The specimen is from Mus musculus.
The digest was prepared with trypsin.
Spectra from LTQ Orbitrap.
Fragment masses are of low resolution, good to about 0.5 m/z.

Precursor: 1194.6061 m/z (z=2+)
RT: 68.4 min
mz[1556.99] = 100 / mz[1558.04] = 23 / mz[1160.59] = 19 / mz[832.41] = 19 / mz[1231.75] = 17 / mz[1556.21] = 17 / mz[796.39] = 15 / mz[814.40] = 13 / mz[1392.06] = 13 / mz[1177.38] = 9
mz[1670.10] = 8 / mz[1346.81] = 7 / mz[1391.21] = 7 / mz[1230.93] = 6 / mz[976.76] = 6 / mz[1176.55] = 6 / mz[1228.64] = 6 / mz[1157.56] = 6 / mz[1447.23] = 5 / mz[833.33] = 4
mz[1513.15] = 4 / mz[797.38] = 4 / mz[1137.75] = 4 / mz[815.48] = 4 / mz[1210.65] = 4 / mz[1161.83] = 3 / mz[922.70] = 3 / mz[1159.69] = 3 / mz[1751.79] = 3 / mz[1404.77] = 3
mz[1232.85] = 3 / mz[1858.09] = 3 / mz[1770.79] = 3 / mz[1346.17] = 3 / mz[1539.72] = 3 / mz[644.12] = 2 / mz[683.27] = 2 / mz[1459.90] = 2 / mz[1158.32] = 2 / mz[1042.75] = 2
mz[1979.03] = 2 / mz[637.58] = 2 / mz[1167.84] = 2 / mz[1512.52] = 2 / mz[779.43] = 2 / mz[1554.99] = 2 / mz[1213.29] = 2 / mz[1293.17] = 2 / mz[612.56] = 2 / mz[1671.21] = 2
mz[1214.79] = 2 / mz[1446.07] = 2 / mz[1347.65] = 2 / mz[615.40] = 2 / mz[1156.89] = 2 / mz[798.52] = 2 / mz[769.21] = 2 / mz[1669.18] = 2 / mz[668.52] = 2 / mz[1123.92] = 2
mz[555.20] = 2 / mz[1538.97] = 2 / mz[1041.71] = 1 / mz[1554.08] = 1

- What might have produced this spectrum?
  AAEQMSTLPIDAPSPLENLEQK[+6.0201] (confident)

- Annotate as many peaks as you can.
  814.40,b8-H2O
832.41,b8
833.33,b8 M+1
976.76,y8
1042.75,b10
1157.56,b11
1160.59,y10
1210.65,b12-H2O
1228.64,b12
1231.75,y11
1232.85,y11 M+1
1346.81,y12
1347.65,y12 M+1
1459.90,y13
1556.99,y14
1558.04,y14 M+1
1670.10,y15
1671.21,y15 M+1
1751.79,b17
1858.09,y17
1979.03,b19

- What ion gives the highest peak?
  The m/z 1556.99 peak is y14, meaning the last 14 residues (PIDAPSPLENLEQK), charge 1+.

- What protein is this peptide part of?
  Microtubule-associated protein 4 (Map4, P27546), residues 604 to 625.

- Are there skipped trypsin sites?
  No missed cleavages.